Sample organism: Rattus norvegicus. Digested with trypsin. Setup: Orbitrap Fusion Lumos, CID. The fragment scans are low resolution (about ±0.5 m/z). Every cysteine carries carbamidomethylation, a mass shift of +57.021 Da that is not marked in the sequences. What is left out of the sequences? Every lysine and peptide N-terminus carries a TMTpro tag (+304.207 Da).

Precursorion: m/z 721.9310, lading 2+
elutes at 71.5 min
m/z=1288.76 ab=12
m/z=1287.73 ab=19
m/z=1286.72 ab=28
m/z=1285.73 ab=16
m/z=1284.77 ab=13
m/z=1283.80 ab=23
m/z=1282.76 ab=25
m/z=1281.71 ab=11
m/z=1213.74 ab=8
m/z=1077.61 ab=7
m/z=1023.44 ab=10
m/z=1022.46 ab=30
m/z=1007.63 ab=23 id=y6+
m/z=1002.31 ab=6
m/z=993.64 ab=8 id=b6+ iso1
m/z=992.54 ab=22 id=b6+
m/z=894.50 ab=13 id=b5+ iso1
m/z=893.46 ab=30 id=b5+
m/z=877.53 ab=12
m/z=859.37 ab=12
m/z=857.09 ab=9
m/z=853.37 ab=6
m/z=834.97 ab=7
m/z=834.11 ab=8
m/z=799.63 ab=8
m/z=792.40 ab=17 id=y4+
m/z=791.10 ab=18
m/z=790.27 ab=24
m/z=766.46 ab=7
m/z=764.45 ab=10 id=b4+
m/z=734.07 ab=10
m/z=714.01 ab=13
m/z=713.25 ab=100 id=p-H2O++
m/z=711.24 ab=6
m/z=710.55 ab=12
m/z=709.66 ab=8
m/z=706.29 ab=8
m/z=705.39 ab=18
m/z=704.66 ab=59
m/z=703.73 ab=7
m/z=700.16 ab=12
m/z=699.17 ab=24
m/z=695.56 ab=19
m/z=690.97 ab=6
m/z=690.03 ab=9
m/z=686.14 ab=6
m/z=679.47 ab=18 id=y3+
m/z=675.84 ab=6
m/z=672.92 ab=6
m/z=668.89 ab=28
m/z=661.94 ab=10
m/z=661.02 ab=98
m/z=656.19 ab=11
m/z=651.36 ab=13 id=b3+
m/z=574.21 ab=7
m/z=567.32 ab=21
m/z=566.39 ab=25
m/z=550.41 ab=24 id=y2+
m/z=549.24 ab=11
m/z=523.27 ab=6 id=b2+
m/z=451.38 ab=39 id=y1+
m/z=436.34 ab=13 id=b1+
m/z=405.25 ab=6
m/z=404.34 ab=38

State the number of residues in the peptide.
Residue count: 7.

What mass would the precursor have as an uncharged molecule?
Result 1441.847 Da; calc: (m/z − 1.00728) × 2.

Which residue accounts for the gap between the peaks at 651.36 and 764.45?
The spacing of 113.09 matches leucine or isoleucine (L/I), whose residue mass is 113.08.

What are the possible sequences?
MSQLEVK
Estimated confidence: 0.98
Other contenders: none